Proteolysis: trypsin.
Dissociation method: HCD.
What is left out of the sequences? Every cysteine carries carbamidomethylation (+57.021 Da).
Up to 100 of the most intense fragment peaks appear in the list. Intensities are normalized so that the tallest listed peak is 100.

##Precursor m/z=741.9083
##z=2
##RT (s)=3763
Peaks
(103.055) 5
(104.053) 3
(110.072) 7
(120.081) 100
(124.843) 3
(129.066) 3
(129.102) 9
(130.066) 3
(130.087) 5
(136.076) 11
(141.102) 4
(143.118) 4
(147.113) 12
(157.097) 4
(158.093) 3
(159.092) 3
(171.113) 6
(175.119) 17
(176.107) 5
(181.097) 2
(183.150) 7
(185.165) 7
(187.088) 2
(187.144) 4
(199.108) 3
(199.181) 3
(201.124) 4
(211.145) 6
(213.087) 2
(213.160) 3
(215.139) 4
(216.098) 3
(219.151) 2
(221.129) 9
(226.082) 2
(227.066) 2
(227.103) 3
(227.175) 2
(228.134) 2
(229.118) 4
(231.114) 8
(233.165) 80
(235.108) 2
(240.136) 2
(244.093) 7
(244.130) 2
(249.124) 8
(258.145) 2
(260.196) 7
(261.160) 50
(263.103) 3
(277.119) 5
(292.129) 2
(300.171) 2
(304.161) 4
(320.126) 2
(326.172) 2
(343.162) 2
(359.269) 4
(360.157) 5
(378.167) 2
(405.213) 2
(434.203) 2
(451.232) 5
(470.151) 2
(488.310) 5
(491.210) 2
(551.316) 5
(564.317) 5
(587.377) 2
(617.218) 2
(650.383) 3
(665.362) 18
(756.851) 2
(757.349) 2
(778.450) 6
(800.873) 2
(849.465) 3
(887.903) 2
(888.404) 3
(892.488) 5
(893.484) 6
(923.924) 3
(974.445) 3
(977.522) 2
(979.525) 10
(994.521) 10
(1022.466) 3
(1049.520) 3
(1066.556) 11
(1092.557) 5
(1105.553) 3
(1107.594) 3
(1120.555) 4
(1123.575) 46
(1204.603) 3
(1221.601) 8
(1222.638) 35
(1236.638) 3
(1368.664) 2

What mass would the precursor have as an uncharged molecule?
(m/z − 1.00728) × 2 = 1481.802 Da.

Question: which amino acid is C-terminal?
Arginine, R.

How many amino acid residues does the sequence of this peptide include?
Residues: 13.

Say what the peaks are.
y1 (175.119); y2 (304.161); y3 (451.232); y4 (564.317); y5 (665.362); y6 (778.450); y7 (892.488); y8 (979.525); y9 (1066.556); y10 (1123.575); y11 (1222.638); b2 (261.160); y1-NH3 (158.093); y3-NH3 (434.203); y9-NH3 (1049.520); y10-H2O (1105.553); a2 (233.165); internal VG-CO (129.102); internal VG (157.097); internal LV-CO (185.165); internal IT-CO (187.144); internal LV (213.160); internal IT (215.139); internal NI (228.134); internal VGS (244.130); internal FE-CO (249.124); internal FE (277.119); Imm-F (120.081)

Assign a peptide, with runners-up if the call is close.
FLVGSSNITLFER 0.90
Probably mixed in: IFEDQDFVEVLK (2+), giving y1 (147.113); y2 (260.196); y3 (359.269); y4 (488.310); y5 (587.377); y9 (1092.557); y10 (1221.601); y11 (1368.664)